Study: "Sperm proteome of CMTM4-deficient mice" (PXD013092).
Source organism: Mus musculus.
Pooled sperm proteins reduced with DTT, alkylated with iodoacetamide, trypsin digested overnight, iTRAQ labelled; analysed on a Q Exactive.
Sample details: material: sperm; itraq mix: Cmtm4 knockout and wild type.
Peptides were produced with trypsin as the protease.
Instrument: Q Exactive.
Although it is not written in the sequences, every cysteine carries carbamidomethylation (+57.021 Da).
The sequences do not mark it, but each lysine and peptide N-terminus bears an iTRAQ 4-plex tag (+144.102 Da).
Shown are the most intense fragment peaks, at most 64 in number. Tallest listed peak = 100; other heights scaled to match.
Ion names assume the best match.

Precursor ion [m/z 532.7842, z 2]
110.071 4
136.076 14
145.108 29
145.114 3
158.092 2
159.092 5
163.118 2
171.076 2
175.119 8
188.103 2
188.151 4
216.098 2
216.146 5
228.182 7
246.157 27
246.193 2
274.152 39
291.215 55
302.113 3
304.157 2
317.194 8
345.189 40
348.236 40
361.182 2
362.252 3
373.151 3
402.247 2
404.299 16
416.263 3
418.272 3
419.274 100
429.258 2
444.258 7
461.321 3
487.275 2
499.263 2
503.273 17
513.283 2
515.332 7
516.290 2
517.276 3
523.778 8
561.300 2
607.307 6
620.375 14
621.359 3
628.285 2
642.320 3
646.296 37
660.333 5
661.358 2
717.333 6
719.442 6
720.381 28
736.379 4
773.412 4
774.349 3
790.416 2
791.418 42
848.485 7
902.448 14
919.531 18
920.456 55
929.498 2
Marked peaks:
| m/z | ion |
|---|---|
| 145.108 | tag ion |
| 159.092 | imm W |
| 246.157 | a1 |
| 274.152 | b1 |
| 291.215 | y1 |
| 302.113 | internal WD |
| 317.194 | a2 |
| 345.189 | b2 |
| 348.236 | y2 |
| 373.151 | internal AWD |
| 402.247 | y3-NH3 |
| 419.274 | y3 |
| 503.273 | a3 |
| 516.290 | y4-H2O |
| 517.276 | y4-NH3 |
| 523.778 | precursor-H2O++ |
| 628.285 | b4-H2O |
| 646.296 | b4 |
| 717.333 | b5 |
| 720.381 | y5 |
| 773.412 | y6-H2O |
| 774.349 | b6 |
| 791.418 | y6 |
Peptide call: EAWDAGK [very strong]
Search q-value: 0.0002; From protein: Acetyl-CoA acetyltransferase, mitochondrial (Acat1, Q8QZT1); Location: 221-227; Organism: Mus musculus; Observed mass: 1063.554 Da; Order not shown by the fragments: W3-D4